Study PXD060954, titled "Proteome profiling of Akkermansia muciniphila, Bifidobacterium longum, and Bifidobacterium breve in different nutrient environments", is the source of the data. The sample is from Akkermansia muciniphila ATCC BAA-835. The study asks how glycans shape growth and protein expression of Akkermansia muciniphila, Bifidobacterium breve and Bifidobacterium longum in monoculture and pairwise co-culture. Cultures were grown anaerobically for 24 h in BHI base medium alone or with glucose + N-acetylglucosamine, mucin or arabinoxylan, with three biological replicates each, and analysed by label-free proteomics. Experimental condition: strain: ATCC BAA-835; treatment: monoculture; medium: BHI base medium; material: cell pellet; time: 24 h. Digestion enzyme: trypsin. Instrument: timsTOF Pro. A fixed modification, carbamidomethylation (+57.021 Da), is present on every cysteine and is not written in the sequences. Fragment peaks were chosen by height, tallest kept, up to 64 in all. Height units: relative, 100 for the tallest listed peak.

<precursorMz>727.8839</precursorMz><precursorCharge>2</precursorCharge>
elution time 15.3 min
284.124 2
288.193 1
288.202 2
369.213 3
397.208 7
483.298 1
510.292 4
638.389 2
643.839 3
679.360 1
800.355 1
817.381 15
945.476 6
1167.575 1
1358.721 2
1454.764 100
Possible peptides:
  PADLIKPGMEDLR | 99%
PTMs: none
Theoretical neutral mass: 1453.7599 Da
Cleavages seen: 7 of 12
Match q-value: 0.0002
From protein: Methylmalonyl-CoA carboxytransferase (Amuc_2034, B2UP73)
Location: 401-413
Protein's organism: Akkermansia muciniphila
Order not fixed by the main ion series: P7-D11, L12-R13
Matched peaks:
- 1454.76: precursor
- 817.38: y7
- 397.21: b4
- 945.48: y8
- 510.29: b5
- 369.21: a4
- 643.84: y11++
- 284.12: b3
- 638.39: b6
- 288.20: y2
- 679.36: y12++
- 800.36: y7-NH3
- 1167.58: b11